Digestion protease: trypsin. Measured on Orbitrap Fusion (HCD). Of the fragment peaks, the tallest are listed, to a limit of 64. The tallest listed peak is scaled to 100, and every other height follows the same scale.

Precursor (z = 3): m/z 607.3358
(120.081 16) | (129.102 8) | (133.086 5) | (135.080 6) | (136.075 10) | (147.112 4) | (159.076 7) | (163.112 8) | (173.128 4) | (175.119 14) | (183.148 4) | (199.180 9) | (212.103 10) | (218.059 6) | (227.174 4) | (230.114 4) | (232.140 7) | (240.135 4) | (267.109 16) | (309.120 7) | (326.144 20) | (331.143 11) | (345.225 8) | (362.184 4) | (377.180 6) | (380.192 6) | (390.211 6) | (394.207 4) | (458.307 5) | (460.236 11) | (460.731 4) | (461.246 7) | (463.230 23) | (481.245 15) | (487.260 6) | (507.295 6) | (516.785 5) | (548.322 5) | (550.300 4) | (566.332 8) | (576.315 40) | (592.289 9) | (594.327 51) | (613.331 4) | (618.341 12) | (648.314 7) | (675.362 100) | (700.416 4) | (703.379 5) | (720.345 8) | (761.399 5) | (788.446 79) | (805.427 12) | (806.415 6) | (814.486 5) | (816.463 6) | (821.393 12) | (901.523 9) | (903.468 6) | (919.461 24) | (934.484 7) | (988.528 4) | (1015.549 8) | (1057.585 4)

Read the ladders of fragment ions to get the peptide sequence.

Precursor: m/z 607.3358; charge: 3+; neutral mass: 1818.986 Da.

y ions, from the C-terminus, starting at water plus a proton (19.018):
y1 175.119: +156.101 = R
y2 232.140: +57.021 = G
y3 345.225: +113.085 = L/I
y4 458.307: +113.082 = L/I
y5 618.341: +160.034 = C(+57.02)
y6 675.362: +57.021 = G
y7 788.446: +113.084 = L/I
y8 901.523: +113.077 = L/I
Last y ion to MH+: 918.47 = a gap, left open

From a start of one proton (1.007), the b ions read from the N-terminal end:
b2 267.109: +266.102 = possibly E + H
b3 380.192: +113.083 = L/I
b4 481.245: +101.053 = T
b5 594.327: +113.082 = L/I
b7 805.427: +211.100 = possibly N + P
b8 919.461: +114.034 = N

So far the sequence reads [266.102]LTL[211.100]NLLGC[Carbamidomethyl]LLGR, with masses in place of the unread parts. L = Leu or Ile.

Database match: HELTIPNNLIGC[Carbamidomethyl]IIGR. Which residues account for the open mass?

HE accounts for the 266.102 gap (calc. 266.102).
PN accounts for the 211.100 gap (calc. 211.096).
Whole peptide: calculated 1818.977 Da, measured 1818.986.

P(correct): 99%
Explained peaks: 175.119 y1, 232.140 y2, 345.225 y3, 458.307 y4, 618.341 y5, 675.362 y6, 788.446 y7, 901.523 y8, 267.109 b2, 380.192 b3, 481.245 b4, 594.327 b5, 805.427 b7, 919.461 b8, 460.236 b8^2, 516.785 b9^2, 362.184 b3-H2O, 463.230 b4-H2O, 576.315 b5-H2O, 394.207 b7-H2O^2, 566.332 a5, 199.180 int. LI-CO, 212.103 int. PN, 218.059 int. GC[Carbamidomethyl], 227.174 int. LI, 326.144 int. PNN, 331.143 int. IGC[Carbamidomethyl]